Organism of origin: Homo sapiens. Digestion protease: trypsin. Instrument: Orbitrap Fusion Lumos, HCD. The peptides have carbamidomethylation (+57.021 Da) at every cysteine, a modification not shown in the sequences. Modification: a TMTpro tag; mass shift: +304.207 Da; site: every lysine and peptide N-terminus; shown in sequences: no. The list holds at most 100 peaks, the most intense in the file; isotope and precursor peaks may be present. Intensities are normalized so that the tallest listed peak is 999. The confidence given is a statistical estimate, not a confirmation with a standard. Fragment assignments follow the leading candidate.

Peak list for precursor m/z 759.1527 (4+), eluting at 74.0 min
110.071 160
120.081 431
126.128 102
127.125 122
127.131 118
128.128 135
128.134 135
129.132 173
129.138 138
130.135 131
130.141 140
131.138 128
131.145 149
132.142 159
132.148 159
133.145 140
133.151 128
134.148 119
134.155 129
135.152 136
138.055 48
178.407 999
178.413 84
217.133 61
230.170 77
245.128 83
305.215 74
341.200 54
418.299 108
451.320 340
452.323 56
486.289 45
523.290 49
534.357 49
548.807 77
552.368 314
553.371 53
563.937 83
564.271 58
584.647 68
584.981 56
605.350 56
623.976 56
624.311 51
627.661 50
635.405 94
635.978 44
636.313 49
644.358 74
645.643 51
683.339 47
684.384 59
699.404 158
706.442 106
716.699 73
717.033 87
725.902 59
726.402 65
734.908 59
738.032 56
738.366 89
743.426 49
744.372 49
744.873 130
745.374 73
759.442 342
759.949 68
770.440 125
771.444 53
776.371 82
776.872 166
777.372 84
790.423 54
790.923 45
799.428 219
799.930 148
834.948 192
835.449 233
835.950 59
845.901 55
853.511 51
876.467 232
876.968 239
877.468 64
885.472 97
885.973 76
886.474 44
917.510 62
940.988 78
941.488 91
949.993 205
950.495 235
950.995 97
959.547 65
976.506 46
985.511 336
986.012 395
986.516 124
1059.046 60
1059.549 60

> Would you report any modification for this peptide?
Yes. Present: oxidation on M20.

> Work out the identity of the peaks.
- 451.32: y_1 +K
- 552.37: y_2 +T
- 699.40: y_3 +M[Oxidation]
- 770.44: y_4 +A
- 917.51: y_5 +F
- 418.30: b_1 +L
- 959.55: b_6
- 548.81: b_7^2 +H
- 605.35: b_8^2 +L
- 684.38: b_10^2 +GT
- 734.91: b_11^2 +T
- 799.43: b_12^2 +E
- 834.95: b_13^2 +A
- 885.47: b_14^2 +T
- 949.99: b_15^2 +E
- 985.51: b_16^2 +A
- 1059.05: b_17^2 +F
- 534.36: y_2-H2O
- 635.41: y_3-CH4SO
- 341.20: y_3-H2O^2
- 706.44: y_4-CH4SO
- 853.51: y_5-CH4SO
- 725.90: b_11-H2O^2
- 790.42: b_12-H2O^2
- 876.47: b_14-H2O^2
- 940.99: b_15-H2O^2
- 976.51: b_16-H2O^2
- 110.07: immonium H
- 120.08: immonium F
- 305.22: cleaved tag
- 126.13: tag reporter
- 127.13: tag reporter
- 127.13: tag reporter
- 128.13: tag reporter
- 128.13: tag reporter
- 129.13: tag reporter
- 129.14: tag reporter
- 130.14: tag reporter
- 130.14: tag reporter
- 131.14: tag reporter
- 131.15: tag reporter
- 132.14: tag reporter
- 132.15: tag reporter
- 133.15: tag reporter
- 133.15: tag reporter
- 134.15: tag reporter
- 134.16: tag reporter
- 135.15: tag reporter
- 452.32: y_1 M+1
- 553.37: y_2 M+1
- 726.40: b_11-H2O^2 M+1
- 771.44: y_4 M+1
- 790.92: b_12-H2O^2 M+1
- 799.93: b_12^2 M+1
- 835.45: b_13^2 M+1
- 835.95: b_13^2 M+2
- 876.97: b_14-H2O^2 M+1
- 877.47: b_14-H2O^2 M+2
- 885.97: b_14^2 M+1
- 886.47: b_14^2 M+2
- 941.49: b_15-H2O^2 M+1
- 950.50: b_15^2 M+1
- 951.00: b_15^2 M+2
- 986.01: b_16^2 M+1
- 986.52: b_16^2 M+2
- 1059.55: b_17^2 M+1

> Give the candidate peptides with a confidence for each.
LINQGEHLGTTEATEAFFAM[Oxidation]TK
Estimated confidence: 99%

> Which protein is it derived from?
Coatomer subunit gamma-1 (COPG1, Q9Y678), residues 54 to 75.